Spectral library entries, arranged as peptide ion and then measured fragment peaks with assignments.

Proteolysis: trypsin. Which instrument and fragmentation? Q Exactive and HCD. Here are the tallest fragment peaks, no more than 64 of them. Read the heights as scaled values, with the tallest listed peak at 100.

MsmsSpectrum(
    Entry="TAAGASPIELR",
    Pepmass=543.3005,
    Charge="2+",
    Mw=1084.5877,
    ions=[(173.091, 100, "b2"), (145.097, 81, "a2"), (913.506, 74, "y9"), (627.379, 64, "y5"), (842.468, 61, "y8"), (86.097, 53, "L/I immonium"), (129.102, 50), (714.412, 46, "y6"), (715.383, 24), (175.118, 20, "y1"), (84.081, 19), (101.071, 17, "internal-AG-CO"), (785.451, 16, "y7"), (244.128, 15, "b3"), (288.202, 15, "y2"), (120.081, 13), (461.246, 12), (314.194, 12, "y5++"), (147.112, 11), (200.102, 11, "internal-AAG"), (534.232, 11), (589.303, 11), (136.075, 11), (448.252, 11, "y9-H2O++"), (185.165, 9), (716.377, 9), (84.045, 9, "E-H2O immonium"), (233.132, 9), (216.097, 9, "internal-GAS"), (102.055, 8, "E immonium"), (129.066, 8, "internal-AG"), (301.150, 8, "b4"), (658.347, 8), (283.139, 8, "b4-H2O"), (354.175, 8, "b5-H2O"), (357.710, 8, "y6++"), (143.117, 7), (226.117, 7, "b3-H2O"), (269.124, 7), (155.081, 7, "b2-H2O"), (199.106, 7), (130.086, 7), (688.370, 7), (88.039, 6), (215.138, 6), (287.134, 6, "internal-AGAS"), (96.773, 6), (572.275, 6), (201.123, 6), (110.071, 6), (872.449, 6), (390.209, 6), (261.126, 5), (197.127, 5), (213.158, 5), (185.091, 5, "internal-SP"), (242.186, 5), (357.212, 5), (592.314, 5), (499.236, 5), (138.054, 5), (397.133, 5), (104.053, 5), (242.112, 5)]
)
Match confidence: confident

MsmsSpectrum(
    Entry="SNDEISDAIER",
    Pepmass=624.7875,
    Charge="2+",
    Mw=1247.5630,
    ions=[(690.338, 100, "y6"), (803.425, 61, "y7"), (482.190, 61), (748.300, 58), (762.363, 48), (774.314, 44), (875.444, 41), (202.081, 40, "b2"), (136.075, 36), (175.118, 36, "y1"), (129.102, 36), (456.174, 35), (185.128, 35), (1047.489, 34, "y9"), (157.133, 32), (327.165, 30), (317.107, 29, "b3"), (359.122, 27), (333.143, 25), (802.441, 25), (159.091, 23), (446.150, 22, "b4"), (207.112, 21), (932.466, 21, "y8"), (488.283, 21, "y4"), (230.076, 20), (603.307, 19, "y5"), (147.112, 18), (429.124, 17, "b4-NH3"), (495.138, 16), (215.138, 16), (182.080, 15), (355.160, 15), (101.071, 15), (120.081, 15), (187.107, 15), (143.117, 15), (243.133, 14), (185.055, 14, "b2-NH3"), (110.071, 14), (519.230, 14), (245.075, 13), (731.396, 12), (87.056, 12, "N immonium"), (545.249, 12), (102.055, 12, "E immonium"), (300.081, 12, "b3-NH3"), (159.112, 11), (272.171, 11), (411.111, 11), (359.199, 11), (561.298, 11), (303.134, 11), (96.774, 11), (507.245, 11), (345.175, 11), (157.060, 11), (648.319, 10), (301.117, 10), (1004.502, 10), (88.040, 10, "D immonium"), (130.086, 10), (584.276, 10), (373.172, 10)]
)
Match confidence: confident

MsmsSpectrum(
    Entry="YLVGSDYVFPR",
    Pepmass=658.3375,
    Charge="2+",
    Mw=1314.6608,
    ions=[(249.159, 100, "a2"), (940.448, 82, "y8"), (1039.515, 79, "y9"), (277.153, 70, "b2"), (136.075, 68, "Y immonium"), (681.369, 21, "y5"), (120.081, 14, "F immonium"), (883.425, 14, "y7"), (419.238, 12, "y3"), (272.171, 11, "y2"), (796.396, 10, "y6"), (175.118, 9, "y1"), (518.306, 8, "y4"), (143.117, 8), (185.164, 7, "internal-LV-CO"), (927.523, 7), (129.102, 6, "internal-VG-CO"), (290.185, 6), (115.503, 4), (604.282, 4), (104.495, 4), (1152.594, 4, "y10"), (318.180, 4), (157.097, 4, "internal-VG"), (511.255, 4, "y9-H2O++"), (213.159, 4, "internal-LV"), (147.112, 3), (376.180, 3), (891.439, 3), (359.155, 3, "internal-VGSD"), (520.258, 3, "y9++"), (255.144, 3, "y2-NH3"), (157.133, 3), (998.561, 3), (822.382, 3), (376.216, 3), (1021.509, 3, "y9-H2O"), (159.091, 3), (744.396, 3), (1038.513, 3), (201.122, 2), (522.215, 2), (130.086, 2), (173.128, 2), (110.071, 2), (402.212, 2, "y3-NH3"), (171.112, 2), (922.436, 2, "y8-H2O"), (185.128, 2), (890.480, 2), (1022.492, 2, "y9-NH3"), (159.076, 2), (91.054, 2), (115.614, 2), (101.071, 2), (96.776, 2), (244.129, 2, "internal-VGS"), (197.128, 2), (389.217, 2), (104.053, 2), (104.606, 2), (461.724, 2, "y8-H2O++"), (626.793, 2), (186.087, 2)]
)
Match confidence: confident